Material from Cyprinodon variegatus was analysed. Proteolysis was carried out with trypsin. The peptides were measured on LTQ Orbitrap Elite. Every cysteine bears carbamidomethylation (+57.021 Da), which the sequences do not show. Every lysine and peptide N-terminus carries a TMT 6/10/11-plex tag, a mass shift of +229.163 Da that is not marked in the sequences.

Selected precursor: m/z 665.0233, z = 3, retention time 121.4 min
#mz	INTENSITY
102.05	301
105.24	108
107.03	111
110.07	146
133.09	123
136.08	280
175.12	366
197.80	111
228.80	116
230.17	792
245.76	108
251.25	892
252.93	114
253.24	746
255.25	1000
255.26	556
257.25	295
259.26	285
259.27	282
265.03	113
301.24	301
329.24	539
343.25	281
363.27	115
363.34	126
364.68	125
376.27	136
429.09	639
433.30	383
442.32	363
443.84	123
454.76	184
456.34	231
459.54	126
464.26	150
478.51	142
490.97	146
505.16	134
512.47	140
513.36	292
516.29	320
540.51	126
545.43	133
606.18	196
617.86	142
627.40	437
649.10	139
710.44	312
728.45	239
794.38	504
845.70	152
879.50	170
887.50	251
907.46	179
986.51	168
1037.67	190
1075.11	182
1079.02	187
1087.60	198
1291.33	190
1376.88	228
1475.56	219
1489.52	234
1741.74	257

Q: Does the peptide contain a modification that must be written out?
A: No modifications to list.

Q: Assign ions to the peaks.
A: [(175.12, "y1"), (516.29, "y5"), (794.38, "y7"), (907.46, "y8"), (343.25, "b1"), (456.34, "b2"), (513.36, "b3"), (627.40, "b4"), (728.45, "b5"), (710.44, "b5-H2O"), (102.05, "E immonium"), (136.08, "Y immonium"), (230.17, "intact tag")]

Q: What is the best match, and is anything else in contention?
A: LLGNTESAALYDQAAAR [high, 99%]

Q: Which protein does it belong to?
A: Trehalase (A0A3Q2DND3), residues 350 to 366.

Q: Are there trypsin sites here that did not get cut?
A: Zero.

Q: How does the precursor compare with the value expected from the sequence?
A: A theoretical m/z of 665.0232 puts the error at +0.1 ppm.

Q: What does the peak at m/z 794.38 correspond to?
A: That's y7 at m/z 794.38, in other words the last 7 residues (YDQAAAR), charge 1+.